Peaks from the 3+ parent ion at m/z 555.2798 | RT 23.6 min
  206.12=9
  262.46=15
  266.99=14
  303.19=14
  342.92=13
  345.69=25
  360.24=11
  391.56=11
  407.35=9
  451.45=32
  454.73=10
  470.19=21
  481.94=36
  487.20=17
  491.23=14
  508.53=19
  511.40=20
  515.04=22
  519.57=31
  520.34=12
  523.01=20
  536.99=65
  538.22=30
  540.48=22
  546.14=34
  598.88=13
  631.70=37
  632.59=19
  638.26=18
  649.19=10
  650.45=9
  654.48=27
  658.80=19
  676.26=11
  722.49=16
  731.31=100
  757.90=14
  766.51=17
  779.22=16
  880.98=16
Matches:
* MASLYGATLHTQSQR (0.90)
Modified residues: none; Monoisotopic mass: 1662.8148 Da; Matched intensity: 21%; Source protein: Putative Zn-dependent peptidase (C8U37_10732, A0A2T5ILG3); Species: Trichococcus patagoniensis
Fragment assignments: 303.19 y2 | 631.70 y11++ | 731.31 y13++ | 454.73 b9++ | 638.26 b12++

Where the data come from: The sample analysed here came from Trichococcus patagoniensis. Sample details: strain: DSM 18806T; material: cells; treatment: growth at 30 °C; extract: French press lysate, in-gel tryptic digest; fraction: gel slice b. enzyme=trypsin. Run on LTQ Orbitrap, fragmented with CID. Fragment m/z values are accurate only to about 0.5.